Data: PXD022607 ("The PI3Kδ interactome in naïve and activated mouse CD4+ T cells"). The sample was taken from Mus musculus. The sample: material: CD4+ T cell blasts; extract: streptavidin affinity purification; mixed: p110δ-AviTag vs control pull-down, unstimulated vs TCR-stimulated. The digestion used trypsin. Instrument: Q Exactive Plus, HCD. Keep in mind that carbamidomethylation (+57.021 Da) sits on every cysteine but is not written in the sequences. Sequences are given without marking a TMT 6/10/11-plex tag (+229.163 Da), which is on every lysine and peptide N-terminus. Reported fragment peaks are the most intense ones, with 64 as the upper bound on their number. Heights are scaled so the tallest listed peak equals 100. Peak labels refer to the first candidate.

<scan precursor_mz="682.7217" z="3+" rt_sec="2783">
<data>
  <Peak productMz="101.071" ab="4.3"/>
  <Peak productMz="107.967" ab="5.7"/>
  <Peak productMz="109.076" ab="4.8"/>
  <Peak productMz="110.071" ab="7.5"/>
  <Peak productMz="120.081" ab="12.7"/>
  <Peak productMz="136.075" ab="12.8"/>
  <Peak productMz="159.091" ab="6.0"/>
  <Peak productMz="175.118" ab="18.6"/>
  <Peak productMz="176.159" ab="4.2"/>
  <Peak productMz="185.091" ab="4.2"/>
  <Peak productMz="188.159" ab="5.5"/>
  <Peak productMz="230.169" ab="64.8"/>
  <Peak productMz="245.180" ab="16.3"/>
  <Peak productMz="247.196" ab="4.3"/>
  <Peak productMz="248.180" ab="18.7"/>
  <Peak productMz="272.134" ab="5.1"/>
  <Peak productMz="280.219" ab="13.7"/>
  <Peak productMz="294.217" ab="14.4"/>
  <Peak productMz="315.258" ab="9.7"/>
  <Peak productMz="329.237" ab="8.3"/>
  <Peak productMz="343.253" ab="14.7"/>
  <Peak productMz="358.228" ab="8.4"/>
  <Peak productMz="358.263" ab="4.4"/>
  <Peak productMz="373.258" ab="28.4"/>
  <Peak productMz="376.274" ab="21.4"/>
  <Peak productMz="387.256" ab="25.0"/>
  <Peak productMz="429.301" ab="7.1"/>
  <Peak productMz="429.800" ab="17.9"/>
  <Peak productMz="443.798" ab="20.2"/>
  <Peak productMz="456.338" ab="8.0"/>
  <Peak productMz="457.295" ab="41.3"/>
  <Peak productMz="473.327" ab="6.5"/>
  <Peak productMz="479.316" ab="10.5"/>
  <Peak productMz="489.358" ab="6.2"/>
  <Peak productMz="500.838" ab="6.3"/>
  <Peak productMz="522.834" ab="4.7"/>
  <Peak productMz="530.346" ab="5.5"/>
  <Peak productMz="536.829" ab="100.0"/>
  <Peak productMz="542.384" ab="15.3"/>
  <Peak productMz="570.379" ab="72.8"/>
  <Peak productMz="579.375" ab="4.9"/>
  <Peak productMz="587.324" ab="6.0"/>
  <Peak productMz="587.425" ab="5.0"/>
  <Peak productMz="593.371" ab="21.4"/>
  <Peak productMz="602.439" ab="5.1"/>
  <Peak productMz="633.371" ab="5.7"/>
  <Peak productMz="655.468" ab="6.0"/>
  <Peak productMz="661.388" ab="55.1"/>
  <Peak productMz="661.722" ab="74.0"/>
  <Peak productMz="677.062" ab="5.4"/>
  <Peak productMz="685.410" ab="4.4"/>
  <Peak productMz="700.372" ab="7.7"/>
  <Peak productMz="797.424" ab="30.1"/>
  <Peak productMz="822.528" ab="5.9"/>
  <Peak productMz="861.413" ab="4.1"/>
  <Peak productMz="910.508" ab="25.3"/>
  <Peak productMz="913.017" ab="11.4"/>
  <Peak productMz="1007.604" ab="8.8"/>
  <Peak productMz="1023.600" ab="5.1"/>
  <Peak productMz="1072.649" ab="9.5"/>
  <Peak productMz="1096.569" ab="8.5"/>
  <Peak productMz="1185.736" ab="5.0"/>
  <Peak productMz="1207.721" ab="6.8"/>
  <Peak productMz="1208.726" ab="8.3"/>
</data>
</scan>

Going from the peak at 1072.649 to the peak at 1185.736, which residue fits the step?
The peaks are 113.087 apart, matching leucine or isoleucine (L/I) with residue mass 113.084.

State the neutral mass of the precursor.
2045.143 Da, from (m/z − 1.00728) × 3.

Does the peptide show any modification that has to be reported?
Yes, it bears oxidation on M9.

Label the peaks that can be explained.
101.07	immonium Q
159.09	immonium W
175.12	y1+
230.17	whole tag
272.13	y2-NH3+
294.22	b1++
387.26	b2++
443.80	b3++
479.32	b4++
536.83	b5++
587.43	b1+
593.37	b6++
661.39	p-CH4SO+++
661.72	p-CH4SO+++ M+1
685.41	b8++
700.37	y6-CH4SO+
797.42	y7-CH4SO+
861.41	y7+
910.51	y8-CH4SO+
1072.65	b5+
1096.57	y10-CH4SO+
1185.74	b6+

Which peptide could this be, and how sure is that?
KWIADLPSM[Oxidation]QLNR
Probability correct: 99%
Alternatives: none close

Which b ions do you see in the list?
b1, b2, b3, b4, b5, b6 and b8.

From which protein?
Dedicator of cytokinesis protein 8 (Dock8, Q8C147), residues 1315 to 1327.

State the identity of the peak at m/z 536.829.
m/z 536.829 is b5++: the first 5 residues (KWIAD), charge 2+.